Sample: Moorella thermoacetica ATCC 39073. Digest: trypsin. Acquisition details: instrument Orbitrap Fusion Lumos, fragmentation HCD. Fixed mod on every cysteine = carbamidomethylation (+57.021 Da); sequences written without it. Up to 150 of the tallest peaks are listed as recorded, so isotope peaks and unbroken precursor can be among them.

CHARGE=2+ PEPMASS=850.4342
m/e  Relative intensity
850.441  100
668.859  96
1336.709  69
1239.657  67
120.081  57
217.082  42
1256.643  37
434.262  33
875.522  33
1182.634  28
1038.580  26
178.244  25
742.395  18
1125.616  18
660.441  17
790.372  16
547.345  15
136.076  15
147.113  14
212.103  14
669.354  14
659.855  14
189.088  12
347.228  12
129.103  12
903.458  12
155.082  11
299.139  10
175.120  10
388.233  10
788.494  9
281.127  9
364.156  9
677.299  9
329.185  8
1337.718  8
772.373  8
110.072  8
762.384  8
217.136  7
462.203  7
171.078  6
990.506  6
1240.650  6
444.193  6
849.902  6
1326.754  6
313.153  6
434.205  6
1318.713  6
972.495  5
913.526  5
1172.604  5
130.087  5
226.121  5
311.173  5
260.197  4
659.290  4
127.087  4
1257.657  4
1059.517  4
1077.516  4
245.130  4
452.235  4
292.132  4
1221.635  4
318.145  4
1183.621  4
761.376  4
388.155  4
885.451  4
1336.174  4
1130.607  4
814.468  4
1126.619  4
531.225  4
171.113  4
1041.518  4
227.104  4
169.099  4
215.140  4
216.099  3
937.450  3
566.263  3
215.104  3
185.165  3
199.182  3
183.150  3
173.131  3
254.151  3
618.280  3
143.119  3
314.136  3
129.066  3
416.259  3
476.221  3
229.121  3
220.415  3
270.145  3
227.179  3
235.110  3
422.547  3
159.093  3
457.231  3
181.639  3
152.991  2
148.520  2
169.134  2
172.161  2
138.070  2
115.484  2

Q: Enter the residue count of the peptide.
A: 16 residues.

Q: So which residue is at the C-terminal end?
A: The residue is lysine (K).

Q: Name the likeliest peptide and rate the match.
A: TDFPGGSYSQLISSIK (firm, 99%)

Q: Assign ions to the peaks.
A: 147.113 y1+ +K, 260.197 y2+ +I, 347.228 y3+ +S, 434.262 y4+ +S, 547.345 y5+ +I, 788.494 y7+ +QL, 875.522 y8+ +S, 1038.580 y9+ +Y, 1125.616 y10+ +S, 1182.634 y11+ +G, 1239.657 y12+ +G, 1336.709 y13+ +P, 668.859 y13++, 742.395 y14++ +F, 217.082 b2+ +TD, 364.156 b3+ +F, 129.103 y1-H2O+, 130.087 y1-NH3+, 1221.635 y12-H2O+, 1318.713 y13-H2O+, 659.855 y13-H2O++, 189.088 a2+, 127.087 PG-CO internal, 155.082 PG internal, 212.103 PGG internal, 216.099 SQ internal, 217.136 FP-CO internal, 245.130 FP internal, 120.081 immonium F, 136.076 immonium Y, 1126.619 y10+ isotope, 1240.650 y12+ isotope, 1337.718 y13+ isotope

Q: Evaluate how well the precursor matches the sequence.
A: Calculated m/z: 850.4305; error: +4.3 ppm.